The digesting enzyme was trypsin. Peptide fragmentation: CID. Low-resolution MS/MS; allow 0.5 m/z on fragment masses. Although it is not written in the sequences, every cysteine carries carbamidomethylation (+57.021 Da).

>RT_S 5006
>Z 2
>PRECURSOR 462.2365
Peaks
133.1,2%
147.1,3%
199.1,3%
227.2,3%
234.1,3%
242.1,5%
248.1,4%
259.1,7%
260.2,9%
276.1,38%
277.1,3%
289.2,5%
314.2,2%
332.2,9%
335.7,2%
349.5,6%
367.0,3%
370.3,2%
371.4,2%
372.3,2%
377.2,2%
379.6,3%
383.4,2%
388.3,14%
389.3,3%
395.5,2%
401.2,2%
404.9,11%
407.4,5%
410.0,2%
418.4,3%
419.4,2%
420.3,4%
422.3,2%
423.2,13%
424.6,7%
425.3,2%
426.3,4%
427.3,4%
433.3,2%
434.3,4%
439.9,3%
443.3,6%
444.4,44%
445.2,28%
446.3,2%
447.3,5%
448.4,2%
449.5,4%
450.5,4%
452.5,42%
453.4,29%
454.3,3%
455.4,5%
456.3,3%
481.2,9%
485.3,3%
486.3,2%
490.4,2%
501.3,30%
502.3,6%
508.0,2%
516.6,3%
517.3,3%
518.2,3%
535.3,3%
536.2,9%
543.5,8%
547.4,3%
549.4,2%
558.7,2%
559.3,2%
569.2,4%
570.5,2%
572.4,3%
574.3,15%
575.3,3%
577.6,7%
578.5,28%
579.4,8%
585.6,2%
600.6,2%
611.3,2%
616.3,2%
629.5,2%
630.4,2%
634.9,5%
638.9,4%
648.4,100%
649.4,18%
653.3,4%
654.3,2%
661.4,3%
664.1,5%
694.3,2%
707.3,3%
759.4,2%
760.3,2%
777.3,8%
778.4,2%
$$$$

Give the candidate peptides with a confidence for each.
{"DCFLQLK": "99%"}

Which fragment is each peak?
147.1 = y1 | 260.2 = y2 | 388.3 = y3 | 501.3 = y4 | 648.4 = y5 | 404.9 = y6++ | 276.1 = b2 | 423.2 = b3 | 536.2 = b4 | 777.3 = b6 | 518.2 = b4-H2O | 759.4 = b6-H2O | 760.3 = b6-NH3 | 248.1 = a2 | 389.3 = y3 isotope | 502.3 = y4 isotope | 649.4 = y5 isotope | 778.4 = b6 isotope

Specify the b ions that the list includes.
b2, b3, b4 and b6.

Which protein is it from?
SH3 domain-containing protein (A0A8W8I9T0), residues 1329 to 1335; number of other genes with the same peptide: 1.

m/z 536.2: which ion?
That peak, m/z 536.2, is b4: the first 4 residues (DCFL), charge 1+.

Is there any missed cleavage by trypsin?
There are none.